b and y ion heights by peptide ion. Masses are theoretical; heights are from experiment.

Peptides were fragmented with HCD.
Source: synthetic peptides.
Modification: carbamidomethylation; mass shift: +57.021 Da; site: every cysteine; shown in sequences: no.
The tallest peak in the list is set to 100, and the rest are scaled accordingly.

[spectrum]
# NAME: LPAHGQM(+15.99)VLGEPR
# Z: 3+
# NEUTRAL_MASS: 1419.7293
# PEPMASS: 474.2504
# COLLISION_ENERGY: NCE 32
[175.119,8] y1; [211.144,2] b2; [272.172,81] y2; [286.164,3] y5++; [302.664,5] b6++; [376.181,23] b7++; [401.214,4] y3; [419.240,3] b4; [425.716,4] b8++; [458.236,100] y4;
[476.262,1] b5; [570.285,17] y10++; [571.320,74] y5; [604.320,12] b6; [605.803,6] y11++; [654.330,23] y12++; [670.388,21] y6; [751.356,22] b7; [817.424,3] y7; [850.424,15] b8;
[945.482,1] y8; [1002.504,6] y9

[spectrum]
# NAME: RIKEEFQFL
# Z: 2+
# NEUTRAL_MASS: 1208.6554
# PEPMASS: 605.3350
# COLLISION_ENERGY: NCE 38
[132.102,31] y1; [264.169,6] b4++; [270.192,38] b2; [279.170,60] y2; [328.690,19] b5++; [398.287,28] b3; [402.224,29] b6++; [466.253,19] b7++; [527.330,33] b4; [539.788,4] b8++;
[656.373,100] b5; [803.441,74] b6; [931.500,69] b7; [1078.568,4] b8

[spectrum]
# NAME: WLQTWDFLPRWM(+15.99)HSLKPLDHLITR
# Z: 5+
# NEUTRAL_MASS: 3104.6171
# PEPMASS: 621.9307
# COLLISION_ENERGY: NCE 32
[175.119,13] y1; [276.167,7] y2; [300.171,31] b2; [320.200,22] y5++; [389.251,43] y3; [428.229,6] b3; [482.782,73] y8++; [502.335,35] y4; [546.830,25] y9++; [603.372,5] y10++;
[639.394,50] y5; [646.888,9] y11++; [672.703,77] y16+++; [710.398,24] y17+++; [715.417,6] y12++; [754.421,18] y6; [759.421,32] y18+++; [797.763,47] y19+++; [859.790,20] y20+++; [867.505,10] y7;
[893.472,27] y21+++; [964.557,100] y8; [1008.552,7] y16++; [1092.652,11] y9